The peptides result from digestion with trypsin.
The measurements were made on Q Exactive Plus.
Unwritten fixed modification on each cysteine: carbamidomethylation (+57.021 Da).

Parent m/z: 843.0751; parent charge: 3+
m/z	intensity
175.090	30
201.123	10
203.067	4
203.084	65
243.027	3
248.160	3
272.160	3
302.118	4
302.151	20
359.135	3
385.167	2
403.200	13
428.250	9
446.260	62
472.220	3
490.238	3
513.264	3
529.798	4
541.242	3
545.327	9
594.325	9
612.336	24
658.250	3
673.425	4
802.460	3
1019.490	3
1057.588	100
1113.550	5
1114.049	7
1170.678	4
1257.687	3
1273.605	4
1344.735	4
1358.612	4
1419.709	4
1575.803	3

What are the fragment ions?
248.160: y2
446.260: y4
545.327: y5
673.425: y6
802.460: y7
1057.588: y10
1170.678: y11
1257.687: y12
1344.735: y13
1575.803: y16
1019.490: y22++
1113.550: y24++
203.084: b2
302.151: b3
403.200: b4
490.238: b5
428.250: y4-H2O
472.220: b5-H2O
175.090: a2
201.123: int VT
272.160: int AVT
513.264: int PSAEK
612.336: int PSAEKV
1114.049: y24++ M+1

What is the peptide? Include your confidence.
  MAVTSSSGGSSGSSSSIPSAEKVPTTK (prob. 99%)